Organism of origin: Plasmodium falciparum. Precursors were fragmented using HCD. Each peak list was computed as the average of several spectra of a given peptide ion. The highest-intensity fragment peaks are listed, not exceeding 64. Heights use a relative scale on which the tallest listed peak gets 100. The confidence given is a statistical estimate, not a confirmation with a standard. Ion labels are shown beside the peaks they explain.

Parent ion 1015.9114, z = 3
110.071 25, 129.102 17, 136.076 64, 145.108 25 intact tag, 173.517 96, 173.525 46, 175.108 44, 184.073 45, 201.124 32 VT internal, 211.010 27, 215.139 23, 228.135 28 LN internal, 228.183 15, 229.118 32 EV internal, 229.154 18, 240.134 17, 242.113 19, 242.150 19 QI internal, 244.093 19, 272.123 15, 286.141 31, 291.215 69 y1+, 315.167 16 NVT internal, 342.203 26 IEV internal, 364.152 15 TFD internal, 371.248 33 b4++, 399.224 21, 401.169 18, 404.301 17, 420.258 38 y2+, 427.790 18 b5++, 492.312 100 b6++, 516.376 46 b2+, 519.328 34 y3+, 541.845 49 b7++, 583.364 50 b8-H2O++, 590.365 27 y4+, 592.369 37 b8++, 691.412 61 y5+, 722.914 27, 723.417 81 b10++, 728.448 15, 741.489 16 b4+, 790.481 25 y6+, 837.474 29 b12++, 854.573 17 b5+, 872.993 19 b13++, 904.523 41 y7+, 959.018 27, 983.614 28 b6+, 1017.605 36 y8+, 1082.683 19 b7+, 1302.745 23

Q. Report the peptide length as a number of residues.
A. It contains 24 residues.

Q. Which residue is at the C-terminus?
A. Lysine (K)

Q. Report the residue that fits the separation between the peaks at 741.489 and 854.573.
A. With a residue mass of 113.084, leucine or isoleucine (L/I) matches the gap of 113.084.

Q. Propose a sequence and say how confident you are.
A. (itraq4)-K(itraq4)VPQIEVTFDIDANGILNVTAVEK(itraq4) [99%]